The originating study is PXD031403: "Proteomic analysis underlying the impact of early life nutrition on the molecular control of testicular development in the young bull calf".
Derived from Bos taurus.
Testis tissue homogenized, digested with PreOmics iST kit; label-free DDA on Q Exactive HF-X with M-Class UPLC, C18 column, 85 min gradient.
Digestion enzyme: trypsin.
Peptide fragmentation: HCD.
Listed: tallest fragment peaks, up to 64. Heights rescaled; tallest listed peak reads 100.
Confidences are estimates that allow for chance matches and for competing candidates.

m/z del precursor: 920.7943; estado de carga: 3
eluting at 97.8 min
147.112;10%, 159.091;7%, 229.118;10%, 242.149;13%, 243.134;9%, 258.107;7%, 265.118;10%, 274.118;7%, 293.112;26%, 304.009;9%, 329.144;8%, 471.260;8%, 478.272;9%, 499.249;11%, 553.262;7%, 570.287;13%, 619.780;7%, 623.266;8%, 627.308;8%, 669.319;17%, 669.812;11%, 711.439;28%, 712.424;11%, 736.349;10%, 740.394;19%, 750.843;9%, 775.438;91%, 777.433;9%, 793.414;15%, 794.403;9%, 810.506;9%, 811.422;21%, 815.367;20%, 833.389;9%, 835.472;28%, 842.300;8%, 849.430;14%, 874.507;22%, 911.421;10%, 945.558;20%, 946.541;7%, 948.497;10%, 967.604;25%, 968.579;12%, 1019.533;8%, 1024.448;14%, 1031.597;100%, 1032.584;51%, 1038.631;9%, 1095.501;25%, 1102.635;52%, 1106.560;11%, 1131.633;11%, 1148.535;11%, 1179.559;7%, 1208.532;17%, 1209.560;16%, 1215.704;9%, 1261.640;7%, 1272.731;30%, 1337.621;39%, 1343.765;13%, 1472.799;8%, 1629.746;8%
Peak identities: {"147.112": "y1+", "478.272": "y4+", "775.438": "y7+", "874.507": "y8+", "945.558": "y9+", "1032.584": "y10+", "1131.633": "y11+", "849.430": "y23+++", "1024.448": "b9+", "1095.501": "b10+", "1337.621": "b12+", "669.319": "b12++", "750.843": "b13++", "1629.746": "b14+", "815.367": "b14++", "711.439": "y7-CH4SO+", "810.506": "y8-CH4SO+", "968.579": "y10-CH4SO+"}
Call: VDIDDHTDLALEYEVSAVPTVLAM(+15.99)K
Confidence in the match: good, 90%
Modified residues: oxidation on M24; Formula: C121H194N28O43S; Calculated monoisotopic mass: 2759.3575 Da; Matched intensity: 38%; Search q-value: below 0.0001; From protein: Thioredoxin, mitochondrial (TXN2, Q95108); Location: 116-140; Organism: Bos taurus; Neutral mass: 2759.361 Da